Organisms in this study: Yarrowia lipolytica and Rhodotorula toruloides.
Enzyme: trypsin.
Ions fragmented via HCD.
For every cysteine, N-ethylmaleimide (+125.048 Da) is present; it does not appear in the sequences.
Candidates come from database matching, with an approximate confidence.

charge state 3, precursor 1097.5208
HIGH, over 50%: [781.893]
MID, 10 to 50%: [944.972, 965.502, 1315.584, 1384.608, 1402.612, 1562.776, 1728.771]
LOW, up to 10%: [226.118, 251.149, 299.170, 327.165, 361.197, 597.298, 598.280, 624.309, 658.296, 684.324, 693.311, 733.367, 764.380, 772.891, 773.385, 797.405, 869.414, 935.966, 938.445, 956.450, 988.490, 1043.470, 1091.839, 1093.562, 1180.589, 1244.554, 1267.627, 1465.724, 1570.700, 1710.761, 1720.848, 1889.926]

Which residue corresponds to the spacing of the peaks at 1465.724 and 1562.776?
Taking the difference yields 97.052, in agreement with proline (P), residue mass 97.053.

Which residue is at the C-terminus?
That is arginine (R).

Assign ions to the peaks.
mz,ion
226.12,internal QP
251.15,b(2)
327.17,internal ASPA
361.20,b(3)-H2O
597.30,y(5)
598.28,internal PPTSSQ
624.31,b(6)
658.30,b(14)^2
684.32,y(6)
733.37,y(14)^2
772.89,y(15)-H2O^2
773.39,y(15)-NH3^2
781.89,y(15)^2
797.41,y(7)
869.41,b(9)
935.97,y(19)-H2O^2
944.97,y(19)^2
956.45,b(10)
965.50,y(9)
988.49,y(20)^2
1043.47,b(11)
1091.84,prec-NH3^3
1093.56,y(10)
1180.59,y(11)
1244.55,b(13)
1267.63,y(12)
1315.58,b(14)
1384.61,b(15)-H2O
1402.61,b(15)
1465.72,y(14)
1562.78,y(15)
1570.70,b(17)
1710.76,b(19)-H2O
1720.85,y(17)
1728.77,b(19)

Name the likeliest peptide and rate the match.
#1 HLQSSASASSSSNASPAGTPPTSSQPALSSSFTR: almost certain

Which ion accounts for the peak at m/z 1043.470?
m/z 1043.470 is identified as b(11), representing the first 11 residues (HLQSSASASSS), charge 1+.